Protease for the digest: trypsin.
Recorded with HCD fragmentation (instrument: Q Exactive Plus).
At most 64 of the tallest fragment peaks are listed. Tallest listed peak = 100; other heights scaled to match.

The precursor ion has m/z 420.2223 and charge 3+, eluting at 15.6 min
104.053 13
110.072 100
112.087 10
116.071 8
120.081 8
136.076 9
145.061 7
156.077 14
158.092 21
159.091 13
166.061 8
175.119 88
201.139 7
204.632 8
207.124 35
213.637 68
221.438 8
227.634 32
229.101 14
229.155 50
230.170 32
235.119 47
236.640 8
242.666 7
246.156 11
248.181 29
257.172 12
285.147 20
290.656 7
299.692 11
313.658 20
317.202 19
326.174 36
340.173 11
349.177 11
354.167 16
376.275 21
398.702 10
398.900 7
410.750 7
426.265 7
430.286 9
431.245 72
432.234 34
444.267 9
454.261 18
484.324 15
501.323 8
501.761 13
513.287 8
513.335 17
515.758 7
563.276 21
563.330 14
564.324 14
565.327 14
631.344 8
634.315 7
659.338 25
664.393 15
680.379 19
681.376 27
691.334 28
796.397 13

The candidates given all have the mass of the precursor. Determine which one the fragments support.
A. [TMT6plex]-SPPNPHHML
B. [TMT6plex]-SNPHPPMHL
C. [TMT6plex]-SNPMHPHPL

Candidate C. Matched b and y ions stand at 2 for A, 2 for B and 7 for C.

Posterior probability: 0.90
Peak annotations: 104.053: imm M; 110.072: imm H; 229.155: y2; 230.170: cleaved tag; 317.202: b1; 398.702: b5++; 431.245: b2; 515.758: b7++; 631.344: a4; 659.338: b4; 796.397: b5